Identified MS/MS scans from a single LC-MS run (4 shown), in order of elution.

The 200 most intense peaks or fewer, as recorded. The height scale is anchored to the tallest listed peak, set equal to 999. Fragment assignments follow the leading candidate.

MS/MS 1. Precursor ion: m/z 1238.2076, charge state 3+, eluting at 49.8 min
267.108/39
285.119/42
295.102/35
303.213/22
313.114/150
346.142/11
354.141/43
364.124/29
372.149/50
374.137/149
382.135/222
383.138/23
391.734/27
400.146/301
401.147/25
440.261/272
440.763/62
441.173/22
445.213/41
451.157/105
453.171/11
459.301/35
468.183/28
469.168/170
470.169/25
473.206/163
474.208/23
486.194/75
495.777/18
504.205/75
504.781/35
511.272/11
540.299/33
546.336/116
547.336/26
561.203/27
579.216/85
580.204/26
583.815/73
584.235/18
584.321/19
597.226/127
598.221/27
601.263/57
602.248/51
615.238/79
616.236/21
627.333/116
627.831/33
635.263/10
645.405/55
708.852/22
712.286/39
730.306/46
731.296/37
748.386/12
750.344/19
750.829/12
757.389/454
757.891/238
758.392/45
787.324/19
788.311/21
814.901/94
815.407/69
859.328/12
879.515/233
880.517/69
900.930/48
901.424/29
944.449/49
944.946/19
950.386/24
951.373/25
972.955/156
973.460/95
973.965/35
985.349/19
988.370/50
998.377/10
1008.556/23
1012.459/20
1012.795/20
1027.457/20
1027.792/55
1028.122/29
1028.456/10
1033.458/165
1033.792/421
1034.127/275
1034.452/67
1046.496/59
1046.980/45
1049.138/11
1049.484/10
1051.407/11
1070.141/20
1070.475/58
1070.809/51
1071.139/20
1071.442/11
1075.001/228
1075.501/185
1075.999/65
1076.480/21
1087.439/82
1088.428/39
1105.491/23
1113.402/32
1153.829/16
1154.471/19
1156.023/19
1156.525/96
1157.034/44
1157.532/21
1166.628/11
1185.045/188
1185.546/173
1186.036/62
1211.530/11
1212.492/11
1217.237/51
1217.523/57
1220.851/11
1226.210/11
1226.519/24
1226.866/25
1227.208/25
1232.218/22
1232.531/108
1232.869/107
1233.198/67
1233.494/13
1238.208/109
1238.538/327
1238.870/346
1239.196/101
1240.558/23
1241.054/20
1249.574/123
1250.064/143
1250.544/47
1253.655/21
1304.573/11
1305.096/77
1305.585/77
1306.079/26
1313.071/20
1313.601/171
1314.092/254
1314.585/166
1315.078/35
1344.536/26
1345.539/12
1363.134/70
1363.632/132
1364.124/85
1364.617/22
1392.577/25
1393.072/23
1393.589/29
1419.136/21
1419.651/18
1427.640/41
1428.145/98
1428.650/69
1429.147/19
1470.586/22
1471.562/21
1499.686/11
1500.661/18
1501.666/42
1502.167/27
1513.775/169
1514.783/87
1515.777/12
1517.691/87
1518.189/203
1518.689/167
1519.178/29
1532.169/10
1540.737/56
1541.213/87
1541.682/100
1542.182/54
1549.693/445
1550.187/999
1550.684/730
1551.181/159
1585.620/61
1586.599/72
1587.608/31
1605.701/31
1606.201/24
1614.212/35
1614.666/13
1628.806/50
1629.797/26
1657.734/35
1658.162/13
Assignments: [(285.12, "a4"), (295.10, "b4-H2O"), (303.21, "y2"), (313.11, "b4"), (372.15, "a5"), (374.14, "internal PM[+15.9949]E"), (382.14, "b5-H2O"), (383.14, "b5-H2O isotope"), (391.73, "y7 2+"), (400.15, "b5"), (401.15, "b5 isotope"), (440.26, "y8 2+"), (440.76, "y8 2+ isotope"), (459.30, "y4"), (469.17, "b6-H2O"), (470.17, "b6-H2O isotope"), (473.21, "internal PM[+15.9949]EV"), (474.21, "internal PM[+15.9949]EV isotope"), (495.78, "y9-H2O 2+"), (504.78, "y9 2+"), (540.30, "y10 2+"), (546.34, "y5"), (547.34, "y5 isotope"), (583.82, "y11 2+"), (584.32, "y11 2+ isotope"), (597.23, "b7-H2O"), (601.26, "internal PM[+15.9949]EVQ"), (615.24, "b7"), (616.24, "b7 isotope"), (627.33, "y12 2+"), (627.83, "y12 2+ isotope"), (635.26, "internal PYSSAE"), (645.41, "y6"), (708.85, "y13 2+"), (712.29, "b8"), (730.31, "internal PM[+15.9949]EVQE"), (748.39, "y14-H2O 2+"), (757.39, "y14 2+"), (757.89, "y14 2+ isotope"), (758.39, "y14 2+ 2nd isotope"), (814.90, "y15 2+"), (815.41, "y15 2+ isotope"), (859.33, "b9"), (879.52, "y8"), (880.52, "y8 isotope"), (900.93, "y17 2+"), (901.42, "y17 2+ isotope"), (944.45, "y18 2+"), (944.95, "y18 2+ isotope"), (972.96, "y19 2+"), (973.46, "y19 2+ isotope"), (973.97, "y19 2+ 2nd isotope"), (988.37, "b10"), (1008.56, "y9"), (1046.50, "y20 2+"), (1075.00, "y21 2+"), (1075.50, "y21 2+ isotope"), (1076.00, "y21 2+ 2nd isotope"), (1087.44, "b11"), (1156.53, "y22 2+"), (1157.03, "y22 2+ isotope"), (1157.53, "y22 2+ 2nd isotope"), (1166.63, "y11"), (1185.05, "y23 2+"), (1185.55, "y23 2+ isotope"), (1232.22, "precursor-H2O 3+"), (1232.53, "precursor-NH3 3+"), (1232.87, "precursor-NH3 3+ isotope"), (1233.20, "precursor-NH3 3+ 2nd isotope"), (1238.21, "precursor 3+"), (1238.54, "precursor 3+ isotope"), (1238.87, "precursor 3+ 2nd isotope"), (1239.20, "precursor 3+ 3rd isotope"), (1240.56, "y24-H2O 2+"), (1241.05, "y24-H2O 2+ isotope"), (1249.57, "y24 2+"), (1253.66, "y12"), (1304.57, "y25-H2O 2+"), (1305.10, "y25-NH3 2+"), (1313.60, "y25 2+"), (1314.09, "y25 2+ isotope"), (1314.59, "y25 2+ 2nd isotope"), (1315.08, "y25 2+ 3rd isotope"), (1344.54, "b13"), (1345.54, "b13 isotope"), (1363.13, "y26 2+"), (1363.63, "y26 2+ isotope"), (1364.12, "y26 2+ 2nd isotope"), (1364.62, "y26 2+ 3rd isotope"), (1419.14, "y27-NH3 2+"), (1427.64, "y27 2+"), (1428.15, "y27 2+ isotope"), (1428.65, "y27 2+ 2nd isotope"), (1429.15, "y27 2+ 3rd isotope"), (1513.78, "y14"), (1514.78, "y14 isotope"), (1515.78, "y14 2nd isotope"), (1517.69, "y29-CH4SO 2+"), (1518.19, "y29-CH4SO 2+ isotope"), (1518.69, "y29-CH4SO 2+ 2nd isotope"), (1519.18, "y29-CH4SO 2+ 3rd isotope"), (1549.69, "y29 2+"), (1550.19, "y29 2+ isotope"), (1550.68, "y29 2+ 2nd isotope"), (1551.18, "y29 2+ 3rd isotope"), (1628.81, "y15"), (1629.80, "y15 isotope")]
ID: [-17.0265]-QGSGSSQPM[+15.9949]EVQEGYGFGSGDDPYSSAEPHVSGVKR - 99%

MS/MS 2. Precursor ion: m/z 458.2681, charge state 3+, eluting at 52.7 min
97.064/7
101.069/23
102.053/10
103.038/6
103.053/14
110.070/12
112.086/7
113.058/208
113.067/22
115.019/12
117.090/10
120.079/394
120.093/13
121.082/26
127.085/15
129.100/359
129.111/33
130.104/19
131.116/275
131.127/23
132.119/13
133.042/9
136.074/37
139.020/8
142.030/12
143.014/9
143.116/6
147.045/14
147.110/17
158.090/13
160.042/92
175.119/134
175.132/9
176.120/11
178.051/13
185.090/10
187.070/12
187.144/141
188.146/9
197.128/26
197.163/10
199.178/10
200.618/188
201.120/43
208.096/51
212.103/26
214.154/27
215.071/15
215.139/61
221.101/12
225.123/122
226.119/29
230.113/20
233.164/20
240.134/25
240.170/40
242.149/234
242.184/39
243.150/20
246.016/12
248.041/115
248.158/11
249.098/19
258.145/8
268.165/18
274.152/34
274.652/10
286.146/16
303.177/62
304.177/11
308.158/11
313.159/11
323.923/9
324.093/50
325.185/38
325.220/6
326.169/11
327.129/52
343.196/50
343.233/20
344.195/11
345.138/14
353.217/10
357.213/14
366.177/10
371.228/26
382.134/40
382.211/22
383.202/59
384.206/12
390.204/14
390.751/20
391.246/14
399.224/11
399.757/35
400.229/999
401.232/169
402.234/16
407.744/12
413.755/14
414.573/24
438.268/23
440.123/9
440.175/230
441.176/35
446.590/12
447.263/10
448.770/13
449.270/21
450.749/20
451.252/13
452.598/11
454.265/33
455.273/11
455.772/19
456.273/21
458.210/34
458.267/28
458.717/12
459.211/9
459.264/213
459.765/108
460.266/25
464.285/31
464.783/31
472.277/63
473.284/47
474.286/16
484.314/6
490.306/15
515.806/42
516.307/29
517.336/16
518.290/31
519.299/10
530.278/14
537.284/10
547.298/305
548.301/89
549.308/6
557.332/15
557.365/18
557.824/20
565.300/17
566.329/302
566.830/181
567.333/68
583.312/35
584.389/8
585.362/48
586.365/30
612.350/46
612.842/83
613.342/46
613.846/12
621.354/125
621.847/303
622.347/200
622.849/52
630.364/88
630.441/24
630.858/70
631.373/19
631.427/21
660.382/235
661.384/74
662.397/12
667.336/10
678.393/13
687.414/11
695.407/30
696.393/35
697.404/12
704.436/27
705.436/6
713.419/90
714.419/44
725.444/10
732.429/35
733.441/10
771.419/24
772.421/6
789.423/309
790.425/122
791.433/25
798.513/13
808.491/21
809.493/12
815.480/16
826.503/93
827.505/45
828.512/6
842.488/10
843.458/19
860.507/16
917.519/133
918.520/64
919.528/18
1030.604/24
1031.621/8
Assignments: [(101.07, "imm(Q)"), (102.05, "imm(E)"), (112.09, "imm(R-NH3)"), (120.08, "imm(F)"), (121.08, "imm(F) isotope"), (158.09, "y1-NH3"), (175.12, "y1"), (176.12, "y1 isotope"), (187.14, "internal TL-CO"), (188.15, "internal TL-CO isotope"), (197.13, "internal TL-H2O"), (200.62, "y3 2+"), (201.12, "y3 2+ isotope"), (212.10, "internal QT-H2O"), (214.15, "a2"), (215.14, "internal TL"), (225.12, "b2-NH3"), (226.12, "internal PQ"), (230.11, "internal QT"), (240.13, "internal KE-H2O"), (242.15, "b2"), (242.18, "internal LK"), (243.15, "b2 isotope"), (258.15, "internal KE"), (274.15, "y4 2+"), (274.65, "y4 2+ isotope"), (303.18, "y2"), (304.18, "y2 isotope"), (325.19, "b3-H2O"), (326.17, "b3-NH3"), (343.20, "b3"), (343.23, "internal TLK"), (353.22, "internal LKE-H2O"), (357.21, "b6 2+"), (371.23, "internal LKE"), (383.20, "y3-NH3"), (384.21, "y3-NH3 isotope"), (390.20, "internal ELF"), (400.23, "y3"), (401.23, "y3 isotope"), (402.23, "y3 2nd isotope"), (413.76, "b7 2+"), (438.27, "b4-H2O"), (450.75, "y7-NH3 2+"), (451.25, "y7-NH3 2+ isotope"), (452.60, "precursor-NH3 3+"), (458.27, "precursor 3+"), (472.28, "internal TLKE"), (484.31, "internal LKEL"), (515.81, "y8 2+"), (516.31, "y8 2+ isotope"), (547.30, "y4"), (548.30, "y4 isotope"), (549.31, "y4 2nd isotope"), (566.33, "y9 2+"), (566.83, "y9 2+ isotope"), (567.33, "y9 2+ 2nd isotope"), (621.35, "y10-H2O 2+"), (621.85, "y10-NH3 2+"), (622.35, "y10-NH3 2+ isotope"), (622.85, "y10-NH3 2+ 2nd isotope"), (630.36, "y10 2+"), (660.38, "y5"), (661.38, "y5 isotope"), (695.41, "b6-H2O"), (696.39, "b6-NH3"), (713.42, "b6"), (714.42, "b6 isotope"), (771.42, "y6-H2O"), (772.42, "y6-H2O isotope"), (789.42, "y6"), (790.43, "y6 isotope"), (791.43, "y6 2nd isotope"), (808.49, "b7-H2O"), (809.49, "b7-H2O isotope"), (826.50, "b7"), (827.51, "b7 isotope"), (828.51, "b7 2nd isotope"), (917.52, "y7"), (918.52, "y7 isotope"), (919.53, "y7 2nd isotope"), (1030.60, "y8")]
ID: LQTLKELFPQR - 99%

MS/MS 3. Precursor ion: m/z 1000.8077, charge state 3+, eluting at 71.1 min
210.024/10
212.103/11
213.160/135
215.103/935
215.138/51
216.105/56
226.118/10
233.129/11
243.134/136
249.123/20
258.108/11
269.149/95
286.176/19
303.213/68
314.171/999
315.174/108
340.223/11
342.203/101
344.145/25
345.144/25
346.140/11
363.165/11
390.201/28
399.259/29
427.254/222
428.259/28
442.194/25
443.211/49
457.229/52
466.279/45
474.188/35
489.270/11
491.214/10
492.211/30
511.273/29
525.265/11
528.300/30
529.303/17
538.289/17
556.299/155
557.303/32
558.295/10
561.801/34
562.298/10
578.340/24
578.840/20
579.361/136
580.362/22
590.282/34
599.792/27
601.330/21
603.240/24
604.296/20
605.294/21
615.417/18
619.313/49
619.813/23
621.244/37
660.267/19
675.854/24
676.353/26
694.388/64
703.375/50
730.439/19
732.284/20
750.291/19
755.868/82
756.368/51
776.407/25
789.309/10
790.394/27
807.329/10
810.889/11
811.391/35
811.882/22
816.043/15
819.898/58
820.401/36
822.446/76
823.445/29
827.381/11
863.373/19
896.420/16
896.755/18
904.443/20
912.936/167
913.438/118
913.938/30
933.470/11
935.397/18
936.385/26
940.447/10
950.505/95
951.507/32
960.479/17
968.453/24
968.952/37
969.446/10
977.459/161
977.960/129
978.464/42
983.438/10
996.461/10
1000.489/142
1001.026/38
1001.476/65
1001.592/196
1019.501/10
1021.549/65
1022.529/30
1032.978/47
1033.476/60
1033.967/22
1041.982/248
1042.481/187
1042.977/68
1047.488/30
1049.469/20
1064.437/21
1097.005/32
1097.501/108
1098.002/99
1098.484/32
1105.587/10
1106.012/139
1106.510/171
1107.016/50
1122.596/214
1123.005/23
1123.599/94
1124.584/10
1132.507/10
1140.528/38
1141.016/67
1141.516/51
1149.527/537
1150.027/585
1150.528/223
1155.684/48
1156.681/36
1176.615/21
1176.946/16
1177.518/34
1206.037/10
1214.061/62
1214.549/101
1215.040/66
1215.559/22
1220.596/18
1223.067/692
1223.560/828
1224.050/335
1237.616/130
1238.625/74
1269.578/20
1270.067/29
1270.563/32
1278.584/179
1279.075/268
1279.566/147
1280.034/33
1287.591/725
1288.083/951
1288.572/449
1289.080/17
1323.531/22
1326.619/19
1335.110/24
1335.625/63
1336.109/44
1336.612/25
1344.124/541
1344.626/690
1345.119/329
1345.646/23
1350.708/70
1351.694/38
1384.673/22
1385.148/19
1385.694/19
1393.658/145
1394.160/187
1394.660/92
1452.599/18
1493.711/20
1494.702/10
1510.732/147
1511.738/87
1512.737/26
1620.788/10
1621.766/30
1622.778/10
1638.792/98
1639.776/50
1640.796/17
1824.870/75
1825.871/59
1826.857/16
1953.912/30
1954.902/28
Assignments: [(213.16, "internal VI"), (215.10, "b2"), (215.14, "internal IE-CO"), (216.11, "b2 isotope"), (243.13, "internal IE"), (258.11, "internal QE"), (286.18, "a3"), (303.21, "y2"), (314.17, "b3"), (315.17, "b3 isotope"), (342.20, "internal VIE"), (363.17, "internal FSQ"), (390.20, "internal IEF"), (399.26, "a4"), (427.25, "b4"), (428.26, "b4 isotope"), (466.28, "y3"), (489.27, "internal VIEF"), (492.21, "internal EFSQ"), (511.27, "y8 2+"), (528.30, "a5"), (529.30, "a5 isotope"), (538.29, "b5-H2O"), (556.30, "b5"), (557.30, "b5 isotope"), (561.80, "y9 2+"), (562.30, "y9 2+ isotope"), (579.36, "y4"), (580.36, "y4 isotope"), (619.31, "y10 2+"), (619.81, "y10 2+ isotope"), (675.85, "y11 2+"), (676.35, "y11 2+ isotope"), (694.39, "y5"), (755.87, "y12 2+"), (756.37, "y12 2+ isotope"), (790.39, "b7"), (810.89, "y13-H2O 2+"), (811.39, "y13-NH3 2+"), (819.90, "y13 2+"), (820.40, "y13 2+ isotope"), (822.45, "y6"), (823.45, "y6 isotope"), (896.42, "y21 3+"), (896.76, "y21 3+ isotope"), (912.94, "y14 2+"), (913.44, "y14 2+ isotope"), (913.94, "y14 2+ 2nd isotope"), (950.51, "y7"), (951.51, "y7 isotope"), (968.45, "y15-H2O 2+"), (968.95, "y15-NH3 2+"), (969.45, "y15-NH3 2+ isotope"), (977.46, "y15 2+"), (977.96, "y15 2+ isotope"), (978.46, "y15 2+ 2nd isotope"), (1021.55, "y8"), (1032.98, "y16-H2O 2+"), (1033.48, "y16-H2O 2+ isotope"), (1041.98, "y16 2+"), (1042.48, "y16 2+ isotope"), (1042.98, "y16 2+ 2nd isotope"), (1097.01, "y17-H2O 2+"), (1097.50, "y17-NH3 2+"), (1098.00, "y17-NH3 2+ isotope"), (1106.01, "y17 2+"), (1106.51, "y17 2+ isotope"), (1107.02, "y17 2+ 2nd isotope"), (1122.60, "y9"), (1123.60, "y9 isotope"), (1140.53, "y18-H2O 2+"), (1141.02, "y18-NH3 2+"), (1141.52, "y18-NH3 2+ isotope"), (1149.53, "y18 2+"), (1150.03, "y18 2+ isotope"), (1150.53, "y18 2+ 2nd isotope"), (1214.06, "y19-H2O 2+"), (1214.55, "y19-NH3 2+"), (1220.60, "y10-NH3"), (1223.07, "y19 2+"), (1223.56, "y19 2+ isotope"), (1237.62, "y10"), (1238.63, "y10 isotope"), (1278.58, "y20-H2O 2+"), (1279.08, "y20-H2O 2+ isotope"), (1279.57, "y20-H2O 2+ 2nd isotope"), (1287.59, "y20 2+"), (1288.08, "y20 2+ isotope"), (1335.11, "y21-H2O 2+"), (1344.12, "y21 2+"), (1344.63, "y21 2+ isotope"), (1345.12, "y21 2+ 2nd isotope"), (1350.71, "y11"), (1385.15, "y22-NH3 2+"), (1393.66, "y22 2+"), (1394.16, "y22 2+ isotope"), (1394.66, "y22 2+ 2nd isotope"), (1493.71, "y12-NH3"), (1494.70, "y12-NH3 isotope"), (1510.73, "y12"), (1511.74, "y12 isotope"), (1512.74, "y12 2nd isotope"), (1620.79, "y13-H2O"), (1621.77, "y13-NH3"), (1622.78, "y13-NH3 isotope"), (1638.79, "y13"), (1824.87, "y14"), (1825.87, "y14 isotope"), (1953.91, "y15"), (1954.90, "y15 isotope")]
ID: DVVIEFSQEEWQC[+57.0215]LDTAQQDLYRK - 99%

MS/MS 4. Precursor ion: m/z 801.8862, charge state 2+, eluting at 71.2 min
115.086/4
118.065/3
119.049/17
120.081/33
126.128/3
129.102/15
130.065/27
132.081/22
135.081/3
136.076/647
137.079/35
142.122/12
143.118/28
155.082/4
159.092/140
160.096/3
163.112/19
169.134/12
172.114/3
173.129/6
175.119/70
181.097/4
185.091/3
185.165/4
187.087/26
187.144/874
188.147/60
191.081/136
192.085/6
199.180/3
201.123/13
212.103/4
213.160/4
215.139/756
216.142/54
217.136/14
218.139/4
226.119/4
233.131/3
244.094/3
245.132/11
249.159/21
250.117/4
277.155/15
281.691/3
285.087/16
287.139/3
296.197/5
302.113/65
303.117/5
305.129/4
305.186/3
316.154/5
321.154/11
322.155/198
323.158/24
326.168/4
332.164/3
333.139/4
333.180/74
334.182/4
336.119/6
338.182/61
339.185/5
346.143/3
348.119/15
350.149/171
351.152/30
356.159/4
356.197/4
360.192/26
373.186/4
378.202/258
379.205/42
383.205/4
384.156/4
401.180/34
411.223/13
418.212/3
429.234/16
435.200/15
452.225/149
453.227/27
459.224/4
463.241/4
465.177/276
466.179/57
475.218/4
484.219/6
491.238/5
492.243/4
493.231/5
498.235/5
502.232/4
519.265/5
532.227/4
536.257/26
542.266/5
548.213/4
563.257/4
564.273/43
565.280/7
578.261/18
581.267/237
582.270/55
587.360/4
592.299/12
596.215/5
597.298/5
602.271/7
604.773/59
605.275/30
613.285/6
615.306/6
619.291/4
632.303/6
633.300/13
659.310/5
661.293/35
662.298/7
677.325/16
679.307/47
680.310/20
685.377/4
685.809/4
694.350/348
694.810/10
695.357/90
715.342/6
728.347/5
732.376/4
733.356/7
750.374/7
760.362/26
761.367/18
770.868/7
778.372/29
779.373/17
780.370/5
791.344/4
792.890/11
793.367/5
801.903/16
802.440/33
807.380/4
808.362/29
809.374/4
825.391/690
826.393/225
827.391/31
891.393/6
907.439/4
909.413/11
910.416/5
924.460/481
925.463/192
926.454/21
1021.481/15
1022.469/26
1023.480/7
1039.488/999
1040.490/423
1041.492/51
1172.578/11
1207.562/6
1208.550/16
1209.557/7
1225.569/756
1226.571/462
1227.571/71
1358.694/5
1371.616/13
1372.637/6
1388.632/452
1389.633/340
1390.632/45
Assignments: [(136.08, "imm(Y)"), (137.08, "imm(Y) isotope"), (159.09, "imm(W)"), (160.10, "imm(W) isotope"), (175.12, "y1"), (187.14, "a2"), (188.15, "a2 isotope"), (215.14, "b2"), (216.14, "b2 isotope"), (217.14, "internal ML-CO"), (218.14, "internal ML-CO isotope"), (244.09, "internal EN"), (245.13, "internal ML"), (249.16, "internal LY-CO"), (277.16, "internal LY"), (302.11, "internal WD"), (303.12, "internal WD isotope"), (321.15, "y2-NH3"), (322.16, "internal YW-CO"), (323.16, "internal YW-CO isotope"), (338.18, "y2"), (339.19, "y2 isotope"), (346.14, "internal DVM"), (350.15, "internal YW"), (351.15, "internal YW isotope"), (360.19, "b3-H2O"), (378.20, "b3"), (379.21, "b3 isotope"), (401.18, "internal WDV"), (435.20, "y3-NH3"), (452.23, "y3"), (453.23, "y3 isotope"), (459.22, "internal DVML"), (465.18, "internal YWD"), (466.18, "internal YWD isotope"), (563.26, "y4-H2O"), (578.26, "internal LYWD"), (581.27, "y4"), (582.27, "y4 isotope"), (604.77, "y9-NH3 2+"), (605.28, "y9-NH3 2+ isotope"), (613.29, "y9 2+"), (661.29, "b5-H2O"), (662.30, "b5-H2O isotope"), (677.33, "y5-NH3"), (679.31, "b5"), (680.31, "b5 isotope"), (685.81, "y10-H2O 2+"), (694.35, "y5"), (695.36, "y5 isotope"), (760.36, "b6-H2O"), (761.37, "b6-H2O isotope"), (778.37, "b6"), (779.37, "b6 isotope"), (780.37, "b6 2nd isotope"), (793.37, "precursor-NH3 2+"), (807.38, "y6-H2O"), (808.36, "y6-NH3"), (825.39, "y6"), (826.39, "y6 isotope"), (827.39, "y6 2nd isotope"), (907.44, "y7-NH3"), (909.41, "b7"), (910.42, "b7 isotope"), (924.46, "y7"), (925.46, "y7 isotope"), (1021.48, "y8-H2O"), (1022.47, "y8-NH3"), (1023.48, "y8-NH3 isotope"), (1039.49, "y8"), (1040.49, "y8 isotope"), (1041.49, "y8 2nd isotope"), (1207.56, "y9-H2O"), (1225.57, "y9"), (1226.57, "y9 isotope"), (1227.57, "y9 2nd isotope"), (1388.63, "y10"), (1389.63, "y10 isotope"), (1390.63, "y10 2nd isotope")]
ID: TLYWDVMLENYR - 99%

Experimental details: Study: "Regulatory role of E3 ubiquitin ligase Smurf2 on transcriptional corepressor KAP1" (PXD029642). Source organism: Homo sapiens. Recorded for this sample: strain: HEK293T; material: cells; genotype: FLAG-KAP1 overexpression. Protease used: trypsin. For these measurements the instrument was Q Exactive and fragmentation was done by HCD.